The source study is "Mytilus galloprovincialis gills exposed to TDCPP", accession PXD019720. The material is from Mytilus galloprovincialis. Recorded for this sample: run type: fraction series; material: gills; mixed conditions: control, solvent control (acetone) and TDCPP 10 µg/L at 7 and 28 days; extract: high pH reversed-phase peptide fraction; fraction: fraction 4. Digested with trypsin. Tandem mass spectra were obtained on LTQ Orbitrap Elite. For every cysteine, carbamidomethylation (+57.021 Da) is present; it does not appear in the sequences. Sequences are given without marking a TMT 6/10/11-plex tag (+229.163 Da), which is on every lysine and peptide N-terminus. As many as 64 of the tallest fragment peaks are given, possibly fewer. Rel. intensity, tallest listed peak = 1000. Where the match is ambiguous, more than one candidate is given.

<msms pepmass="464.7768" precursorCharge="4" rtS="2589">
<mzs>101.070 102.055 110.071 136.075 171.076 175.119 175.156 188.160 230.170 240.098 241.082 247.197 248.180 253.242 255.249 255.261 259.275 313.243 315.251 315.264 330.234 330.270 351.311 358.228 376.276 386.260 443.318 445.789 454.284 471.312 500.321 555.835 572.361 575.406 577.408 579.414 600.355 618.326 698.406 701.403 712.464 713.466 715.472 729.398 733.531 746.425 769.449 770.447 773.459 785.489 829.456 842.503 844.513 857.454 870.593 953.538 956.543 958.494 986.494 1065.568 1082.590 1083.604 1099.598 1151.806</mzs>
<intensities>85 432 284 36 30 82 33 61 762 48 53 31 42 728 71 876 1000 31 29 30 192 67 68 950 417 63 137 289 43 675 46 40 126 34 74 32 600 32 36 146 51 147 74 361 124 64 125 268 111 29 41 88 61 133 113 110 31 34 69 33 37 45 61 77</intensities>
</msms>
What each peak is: 358.228 = b1 | 230.170 = cleaved tag | 471.312 = b2 | 600.355 = b3 | 102.055 = imm(E) | 376.276 = y1 | 729.398 = b4 | 110.071 = imm(H) | 330.234 = a1 | 701.403 = a4 | 443.318 = a2 | 857.454 = b5 | 572.361 = a3 | 733.531 = y2 | 870.593 = y3 | 101.070 = imm(Q) | 986.494 = b6 | 500.321 = y4 2+ | 454.284 = b2-NH3 | 829.456 = a5 | 555.835 = y5-NH3 2+
Peptide matches:
1. QLEEQEHKK (confidence 99%)
Mods: only the fixed ones; Calculated mass: 1855.0772 Da; Error: +0.5 ppm; Matched intensity: 52%; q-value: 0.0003; Protein: Meiosis-specific nuclear structural protein 1 (MGAL_10B002829, A0A8B6FQY4); Position in protein: 192-200; Stretches of unproven order: none